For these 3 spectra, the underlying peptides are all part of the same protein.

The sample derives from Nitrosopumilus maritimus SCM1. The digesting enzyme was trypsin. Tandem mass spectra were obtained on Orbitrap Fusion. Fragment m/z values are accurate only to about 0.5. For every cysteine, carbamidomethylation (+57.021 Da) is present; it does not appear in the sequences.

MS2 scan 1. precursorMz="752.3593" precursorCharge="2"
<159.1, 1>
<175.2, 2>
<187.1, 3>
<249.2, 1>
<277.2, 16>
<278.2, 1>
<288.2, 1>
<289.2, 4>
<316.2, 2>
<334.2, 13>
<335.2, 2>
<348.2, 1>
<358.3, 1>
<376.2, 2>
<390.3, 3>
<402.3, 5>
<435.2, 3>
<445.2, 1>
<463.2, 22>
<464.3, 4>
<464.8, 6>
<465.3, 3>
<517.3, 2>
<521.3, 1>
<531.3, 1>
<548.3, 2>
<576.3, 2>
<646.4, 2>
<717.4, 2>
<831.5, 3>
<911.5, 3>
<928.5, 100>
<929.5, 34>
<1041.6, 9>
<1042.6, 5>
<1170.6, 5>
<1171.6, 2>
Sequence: DAFEIPNAEDNIR (confident)
Ion assignments: 928.5 = y8, 929.5 = y8 M+1, 463.2 = b4, 334.2 = b3, 1041.6 = y9, 464.8 = y8++, 1170.6 = y10, 1042.6 = y9 M+1, 402.3 = y3, 464.3 = b4 M+1, 435.2 = a4, 187.1 = b2, 831.5 = y7, 911.5 = y8-NH3, 717.4 = y6, 1171.6 = y10 M+1, 576.3 = b5, 175.2 = y1, 517.3 = y4, 646.4 = y5, 316.2 = b3-H2O, 445.2 = b4-H2O, 159.1 = a2, 288.2 = y2

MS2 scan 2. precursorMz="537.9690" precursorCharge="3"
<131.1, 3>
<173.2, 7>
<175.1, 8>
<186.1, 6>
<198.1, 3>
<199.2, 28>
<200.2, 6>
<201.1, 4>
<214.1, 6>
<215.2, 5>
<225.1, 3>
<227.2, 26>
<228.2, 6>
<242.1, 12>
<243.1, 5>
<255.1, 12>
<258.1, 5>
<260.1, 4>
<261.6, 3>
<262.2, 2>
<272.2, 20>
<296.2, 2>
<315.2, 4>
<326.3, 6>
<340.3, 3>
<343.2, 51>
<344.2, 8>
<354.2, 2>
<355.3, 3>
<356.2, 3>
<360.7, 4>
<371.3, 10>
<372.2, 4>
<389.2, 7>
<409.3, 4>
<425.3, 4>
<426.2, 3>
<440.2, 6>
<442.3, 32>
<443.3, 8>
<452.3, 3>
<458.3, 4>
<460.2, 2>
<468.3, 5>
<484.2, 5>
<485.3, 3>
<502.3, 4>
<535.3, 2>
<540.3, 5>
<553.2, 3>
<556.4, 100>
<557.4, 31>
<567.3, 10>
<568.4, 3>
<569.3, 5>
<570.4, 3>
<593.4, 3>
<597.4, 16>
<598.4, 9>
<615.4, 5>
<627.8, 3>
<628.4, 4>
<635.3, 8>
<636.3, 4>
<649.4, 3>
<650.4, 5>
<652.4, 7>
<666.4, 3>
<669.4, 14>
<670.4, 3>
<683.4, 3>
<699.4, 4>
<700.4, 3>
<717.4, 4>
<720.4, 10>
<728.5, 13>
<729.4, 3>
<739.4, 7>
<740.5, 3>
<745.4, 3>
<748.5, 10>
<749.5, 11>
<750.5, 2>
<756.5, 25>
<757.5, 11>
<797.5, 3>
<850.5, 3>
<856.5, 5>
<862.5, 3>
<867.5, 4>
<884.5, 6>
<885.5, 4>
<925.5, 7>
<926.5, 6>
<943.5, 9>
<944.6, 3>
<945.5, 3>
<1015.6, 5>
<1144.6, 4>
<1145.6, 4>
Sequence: LLLQEMQSLNVAPR (confident)
Ion assignments: 556.4 = y5, 343.2 = y3, 442.3 = y4, 557.4 = y5 M+1, 199.2 = a2, 227.2 = b2, 756.5 = y7, 272.2 = y2, 597.4 = b5, 669.4 = y6, 728.5 = b6, 255.1 = y2-NH3, 757.5 = y7 M+1, 943.5 = b8, 443.3 = y4 M+1, 175.1 = y1, 925.5 = b8-H2O, 652.4 = y6-NH3, 884.5 = y8, 468.3 = b4, 856.5 = b7, 1015.6 = y9, 425.3 = y4-NH3, 1144.6 = y10, 885.5 = y8 M+1, 670.4 = y6 M+1, 944.6 = b8 M+1, 729.4 = b6 M+1, 340.3 = b3

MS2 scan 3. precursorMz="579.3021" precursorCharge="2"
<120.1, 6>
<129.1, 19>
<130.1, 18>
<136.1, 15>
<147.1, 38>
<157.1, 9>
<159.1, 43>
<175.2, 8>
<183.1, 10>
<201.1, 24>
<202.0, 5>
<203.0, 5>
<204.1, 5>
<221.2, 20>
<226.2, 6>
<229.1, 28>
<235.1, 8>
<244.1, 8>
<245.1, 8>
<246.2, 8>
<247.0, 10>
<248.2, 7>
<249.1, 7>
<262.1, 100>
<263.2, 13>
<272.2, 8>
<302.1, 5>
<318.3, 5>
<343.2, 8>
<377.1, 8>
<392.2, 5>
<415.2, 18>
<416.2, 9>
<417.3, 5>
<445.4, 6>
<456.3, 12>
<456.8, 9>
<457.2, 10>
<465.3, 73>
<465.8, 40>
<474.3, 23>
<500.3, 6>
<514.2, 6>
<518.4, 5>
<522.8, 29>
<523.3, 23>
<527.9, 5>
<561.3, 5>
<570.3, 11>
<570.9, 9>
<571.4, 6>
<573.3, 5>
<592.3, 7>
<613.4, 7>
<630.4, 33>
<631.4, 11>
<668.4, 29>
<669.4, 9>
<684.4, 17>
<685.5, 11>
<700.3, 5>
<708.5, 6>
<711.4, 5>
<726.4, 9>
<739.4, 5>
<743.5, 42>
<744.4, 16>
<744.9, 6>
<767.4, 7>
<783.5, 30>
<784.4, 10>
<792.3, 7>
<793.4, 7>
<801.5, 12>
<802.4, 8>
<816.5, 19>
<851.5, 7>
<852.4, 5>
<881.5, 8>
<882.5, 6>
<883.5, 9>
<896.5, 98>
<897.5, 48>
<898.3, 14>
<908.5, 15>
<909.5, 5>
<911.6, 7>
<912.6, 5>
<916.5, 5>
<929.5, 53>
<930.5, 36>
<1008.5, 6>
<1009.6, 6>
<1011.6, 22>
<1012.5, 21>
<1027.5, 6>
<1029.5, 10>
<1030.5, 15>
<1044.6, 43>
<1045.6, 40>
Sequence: LDWIRPDDK (confident)
Ion assignments: 262.1 = y2, 896.5 = b7, 465.3 = y7++, 929.5 = y7, 897.5 = b7 M+1, 1044.6 = y8, 159.1 = imm(W), 743.5 = y6, 147.1 = y1, 930.5 = y7 M+1, 630.4 = y5, 522.8 = y8++, 229.1 = b2, 201.1 = a2, 474.3 = y4, 1011.6 = b8, 129.1 = y1-H2O, 415.2 = b3, 684.4 = b5, 744.4 = y6 M+1, 456.3 = y4-H2O or y7-H2O++, 570.3 = precursor-H2O++, 631.4 = y5 M+1, 726.4 = y6-NH3, 377.1 = y3, 244.1 = y2-H2O, 613.4 = y5-NH3, 500.3 = a4, 1027.5 = y8-NH3

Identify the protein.
DNA-directed RNA polymerase subunit beta (Nmar_0347, A9A459).

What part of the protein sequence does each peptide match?
LDWIRPDDK (327-335), DAFEIPNAEDNIR (764-776), LLLQEMQSLNVAPR (1095-1108).

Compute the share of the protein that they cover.
Covered residues: 36/1115 (3%).